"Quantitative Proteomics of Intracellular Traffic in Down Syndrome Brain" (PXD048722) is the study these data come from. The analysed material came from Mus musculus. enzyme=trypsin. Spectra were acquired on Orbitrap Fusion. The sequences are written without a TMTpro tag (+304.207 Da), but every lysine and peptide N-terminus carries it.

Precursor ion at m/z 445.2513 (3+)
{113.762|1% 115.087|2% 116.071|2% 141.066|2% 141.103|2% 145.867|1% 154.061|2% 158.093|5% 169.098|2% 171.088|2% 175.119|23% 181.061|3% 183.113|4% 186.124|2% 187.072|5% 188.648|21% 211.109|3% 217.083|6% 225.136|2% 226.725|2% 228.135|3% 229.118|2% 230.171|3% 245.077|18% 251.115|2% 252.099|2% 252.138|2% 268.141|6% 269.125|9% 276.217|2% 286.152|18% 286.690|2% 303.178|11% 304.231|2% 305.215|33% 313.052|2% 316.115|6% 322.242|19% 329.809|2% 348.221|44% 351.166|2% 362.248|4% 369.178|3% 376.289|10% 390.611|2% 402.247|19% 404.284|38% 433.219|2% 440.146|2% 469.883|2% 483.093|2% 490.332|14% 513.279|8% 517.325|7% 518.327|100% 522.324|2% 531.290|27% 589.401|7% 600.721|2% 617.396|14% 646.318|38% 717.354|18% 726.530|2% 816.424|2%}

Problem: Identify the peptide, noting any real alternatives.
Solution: VNVADEVQR [0.99]

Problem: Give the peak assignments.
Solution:
- y_1-NH3, 158.093
- y_1, 175.119
- internal AD, 187.072
- internal EV-H2O, 211.109
- internal DE-CO, 217.083
- internal VQ, 228.135
- internal EV, 229.118
- internal DE, 245.077
- y_2-NH3, 286.152
- y_2, 303.178
- cleaved tag, 305.215
- internal ADE, 316.115
- a_1, 376.289
- y_3, 402.247
- b_1, 404.284
- a_2, 490.332
- y_4-H2O, 513.279
- b_2, 518.327
- y_4, 531.290
- a_3, 589.401
- b_3, 617.396
- y_5, 646.318
- y_6, 717.354
- y_7, 816.424